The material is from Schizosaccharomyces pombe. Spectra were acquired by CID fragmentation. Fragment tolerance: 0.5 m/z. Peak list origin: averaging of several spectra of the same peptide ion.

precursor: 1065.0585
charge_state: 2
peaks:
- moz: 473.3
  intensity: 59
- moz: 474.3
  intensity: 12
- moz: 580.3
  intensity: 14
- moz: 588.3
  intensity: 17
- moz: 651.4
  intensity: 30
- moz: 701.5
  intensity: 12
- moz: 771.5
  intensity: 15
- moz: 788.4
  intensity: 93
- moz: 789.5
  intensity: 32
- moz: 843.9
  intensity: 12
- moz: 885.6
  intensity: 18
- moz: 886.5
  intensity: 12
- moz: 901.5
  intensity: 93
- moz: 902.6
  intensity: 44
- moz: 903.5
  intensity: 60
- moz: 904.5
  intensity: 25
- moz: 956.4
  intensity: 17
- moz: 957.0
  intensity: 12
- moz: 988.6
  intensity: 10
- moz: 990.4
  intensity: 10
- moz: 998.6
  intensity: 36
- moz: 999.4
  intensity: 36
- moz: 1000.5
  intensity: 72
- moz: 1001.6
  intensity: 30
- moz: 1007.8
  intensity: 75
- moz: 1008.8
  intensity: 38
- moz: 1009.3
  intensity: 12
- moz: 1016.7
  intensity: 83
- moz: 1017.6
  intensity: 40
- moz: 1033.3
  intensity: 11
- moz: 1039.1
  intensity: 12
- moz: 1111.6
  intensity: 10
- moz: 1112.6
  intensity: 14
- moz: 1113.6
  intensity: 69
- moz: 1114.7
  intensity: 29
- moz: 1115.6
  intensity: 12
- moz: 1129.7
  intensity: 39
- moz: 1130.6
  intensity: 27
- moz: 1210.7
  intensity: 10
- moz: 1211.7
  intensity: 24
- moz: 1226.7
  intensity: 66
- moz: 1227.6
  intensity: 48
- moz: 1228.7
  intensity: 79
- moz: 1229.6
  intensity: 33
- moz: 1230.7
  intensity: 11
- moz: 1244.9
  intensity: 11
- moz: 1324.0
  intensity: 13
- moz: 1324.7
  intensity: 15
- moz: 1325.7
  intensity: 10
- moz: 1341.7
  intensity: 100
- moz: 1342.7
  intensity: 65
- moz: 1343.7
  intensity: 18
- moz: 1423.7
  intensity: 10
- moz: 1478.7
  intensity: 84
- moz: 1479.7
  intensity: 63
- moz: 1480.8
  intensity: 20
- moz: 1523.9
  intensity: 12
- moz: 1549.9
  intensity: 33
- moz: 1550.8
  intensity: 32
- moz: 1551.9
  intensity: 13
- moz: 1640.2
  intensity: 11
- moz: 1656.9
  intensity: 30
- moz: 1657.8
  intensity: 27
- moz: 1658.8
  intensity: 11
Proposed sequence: LSQNHAHDILVLSIDNSRP
Assignment confidence: near certain
Runners-up: n/a
PTMs: none | Chemical formula: C91H149N29O30 | Calculated mass: 2128.1025 Da | Share of listed intensity explained: 68% | Bonds covered: 10 of 18 | Protein match: ATP phosphoribosyltransferase (his1, P40373) | Protein positions: 292-310 | Protein's organism: Schizosaccharomyces pombe
Peak annotations:
* 473.3 = y4
* 588.3 = y5
* 701.5 = y6
* 901.5 = y8
* 1000.5 = y9
* 1113.6 = y10
* 1226.7 = y11
* 1478.7 = y13
* 1549.9 = y14
* 843.9 = y15++
* 580.3 = b5
* 651.4 = b6
* 903.5 = b8
* 1129.7 = b10
* 1228.7 = b11
* 1656.9 = b15
* 1111.6 = b10-H2O
* 1112.6 = b10-NH3
* 1210.7 = b11-H2O
* 1211.7 = b11-NH3
* 1523.9 = b14-H2O
* 788.4 = y7 or b7
* 1324.7 = b12-NH3 or y12-NH3
* 1341.7 = y12 or b12
* 474.3 = y4 iso1
* 902.6 = y8 iso1
* 904.5 = b8 iso1
* 1001.6 = y9 iso1
* 1114.7 = y10 iso1
* 1130.6 = b10 iso1
* 1227.6 = y11 iso1
* 1229.6 = b11 iso1
* 1479.7 = y13 iso1
* 1550.8 = y14 iso1
* 1657.8 = b15 iso1